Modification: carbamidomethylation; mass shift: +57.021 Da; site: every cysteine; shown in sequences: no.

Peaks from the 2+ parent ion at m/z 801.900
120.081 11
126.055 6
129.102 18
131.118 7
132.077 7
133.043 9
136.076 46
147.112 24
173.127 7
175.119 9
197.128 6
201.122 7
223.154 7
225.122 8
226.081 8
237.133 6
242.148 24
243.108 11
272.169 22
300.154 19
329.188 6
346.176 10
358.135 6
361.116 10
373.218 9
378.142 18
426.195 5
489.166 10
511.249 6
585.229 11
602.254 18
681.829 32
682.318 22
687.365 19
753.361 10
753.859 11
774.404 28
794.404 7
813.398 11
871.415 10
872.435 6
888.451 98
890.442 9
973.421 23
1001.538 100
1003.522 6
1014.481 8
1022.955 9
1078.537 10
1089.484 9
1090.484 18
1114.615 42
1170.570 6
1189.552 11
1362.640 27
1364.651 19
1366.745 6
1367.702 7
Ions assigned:
175.119,y1 +R
272.169,y2 +P
373.218,y3 +T
687.365,y6 +SLN
774.404,y7 +S
888.451,y8 +N
1001.538,y9 +I
1114.615,y10 +L
361.116,b3 +MDN
489.166,b4 +Q
602.254,b5 +L
871.415,y8-NH3
585.229,b5-NH3
173.127,int SL-CO
201.122,int SL
242.148,int QL
243.108,int NQ
358.135,int DNQ
Peptide: MDNQLINSSLNTPR, probability 99%
PTMs: none
Matched intensity: 47%
Backbone bonds with an ion: 9 of 13
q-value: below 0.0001
Species: Nasonia vitripennis
Precursor neutral mass: 1601.785 Da

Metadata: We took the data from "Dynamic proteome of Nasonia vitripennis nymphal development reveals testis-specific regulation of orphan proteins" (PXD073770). Sample origin: Nasonia vitripennis. The digesting enzyme was trypsin. Measured on Q Exactive HF.